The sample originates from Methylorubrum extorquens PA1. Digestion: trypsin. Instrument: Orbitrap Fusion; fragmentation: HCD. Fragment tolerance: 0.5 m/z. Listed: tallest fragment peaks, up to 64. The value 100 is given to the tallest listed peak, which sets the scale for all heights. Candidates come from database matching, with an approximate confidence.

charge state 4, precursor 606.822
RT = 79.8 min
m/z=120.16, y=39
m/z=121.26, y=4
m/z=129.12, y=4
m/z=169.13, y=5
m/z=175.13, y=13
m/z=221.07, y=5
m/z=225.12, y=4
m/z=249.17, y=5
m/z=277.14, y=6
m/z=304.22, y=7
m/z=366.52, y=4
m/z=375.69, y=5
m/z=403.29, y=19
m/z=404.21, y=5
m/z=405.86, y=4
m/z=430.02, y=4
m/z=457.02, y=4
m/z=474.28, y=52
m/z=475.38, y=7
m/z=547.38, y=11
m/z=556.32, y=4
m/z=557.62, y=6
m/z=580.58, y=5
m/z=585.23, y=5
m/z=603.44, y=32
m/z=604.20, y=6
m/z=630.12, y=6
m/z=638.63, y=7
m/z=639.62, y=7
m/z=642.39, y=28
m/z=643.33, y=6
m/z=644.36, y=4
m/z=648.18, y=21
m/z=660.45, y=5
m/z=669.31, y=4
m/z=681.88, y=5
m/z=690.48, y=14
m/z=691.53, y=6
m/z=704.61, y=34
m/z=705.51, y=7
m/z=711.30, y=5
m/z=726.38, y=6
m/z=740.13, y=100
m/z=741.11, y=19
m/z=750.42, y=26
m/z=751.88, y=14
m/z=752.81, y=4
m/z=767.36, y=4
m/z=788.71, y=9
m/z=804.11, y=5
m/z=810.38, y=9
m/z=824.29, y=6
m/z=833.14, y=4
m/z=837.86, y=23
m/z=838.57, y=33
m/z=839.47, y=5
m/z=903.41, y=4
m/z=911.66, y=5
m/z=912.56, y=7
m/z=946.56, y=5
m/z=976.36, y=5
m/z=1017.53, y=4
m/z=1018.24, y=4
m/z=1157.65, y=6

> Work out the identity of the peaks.
175.13 [y1 +R], 304.22 [y2 +E], 403.29 [y3 +V], 474.28 [y4 +A], 603.44 [y5 +E], 750.42 [y6 +F], 375.69 [y6++], 946.56 [y8 +PV], 1017.53 [y9 +A], 751.88 [y13++], 642.39 [b6], 810.38 [b8 +PA], 405.86 [b8++], 1157.65 [b11 +IFS], 648.18 [b12++ +H], 704.61 [b13++ +L], 740.13 [b14++ +A], 788.71 [b15++ +P], 837.86 [b16++ +V], 911.66 [b17++ +F], 120.16 [imm. F], 404.21 [y3 13C], 475.38 [y4 13C], 643.33 [b6 13C]

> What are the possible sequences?
LREAGDPAIFSHLAPVFEAVER
ID confidence: 99%
Next best: none

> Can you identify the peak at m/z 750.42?
At m/z 750.42 the ion is y6, which denotes the last 6 residues (FEAVER), charge 1+.

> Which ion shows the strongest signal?
Ion b14++ is the peak at m/z 740.13: the first 14 residues (LREAGDPAIFSHLA), charge 2+.

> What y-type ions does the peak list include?
y1, y2, y3, y4, y5, y6, y8, y9 and y13.